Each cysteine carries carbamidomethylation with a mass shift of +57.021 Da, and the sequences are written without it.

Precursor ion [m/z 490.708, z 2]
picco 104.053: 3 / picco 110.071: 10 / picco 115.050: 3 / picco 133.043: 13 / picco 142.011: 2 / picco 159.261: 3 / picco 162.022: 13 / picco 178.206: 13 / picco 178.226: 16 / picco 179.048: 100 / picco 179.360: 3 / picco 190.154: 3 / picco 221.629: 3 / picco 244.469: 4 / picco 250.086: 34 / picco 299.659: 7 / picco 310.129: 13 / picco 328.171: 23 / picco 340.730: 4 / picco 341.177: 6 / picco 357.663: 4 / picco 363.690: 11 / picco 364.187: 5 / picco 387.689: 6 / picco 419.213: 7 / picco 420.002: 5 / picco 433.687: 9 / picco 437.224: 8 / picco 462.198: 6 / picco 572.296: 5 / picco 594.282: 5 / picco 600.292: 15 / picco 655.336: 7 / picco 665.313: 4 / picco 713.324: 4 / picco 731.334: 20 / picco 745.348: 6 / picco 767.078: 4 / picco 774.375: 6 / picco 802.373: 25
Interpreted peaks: 179.048 (y1), 250.086 (y2), 437.224 (b3), 600.292 (b4), 731.334 (b5), 802.373 (b6), 419.213 (b3-H2O), 713.324 (b5-H2O), 572.296 (a4), 774.375 (a6), 104.053 (imm(M)), 110.071 (imm(H)), 133.043 (imm(C(cam)))
Assignment: HGK[GG]YMAC
Conf.: strong
Chemical formula: C40H61N13O12S2
Monoisotopic mass: 979.4004 Da
Backbone bonds with an ion: 4 of 6
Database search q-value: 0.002
Observed mass: 979.401 Da
Peptide ends: one end was not made by the enzyme
Residues the ladder does not order: H1-K3

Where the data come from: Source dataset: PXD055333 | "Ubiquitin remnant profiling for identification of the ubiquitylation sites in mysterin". Material from Homo sapiens was analysed. Sample conditions: strain: HEK293T; material: cells; genotype: mysterin RING finger mutant (H4014N) overexpression; extract: K-ε-GG ubiquitin remnant peptide enrichment. Proteins were proteolysed with trypsin. Spectra from Orbitrap Fusion Lumos, fragmentation method HCD.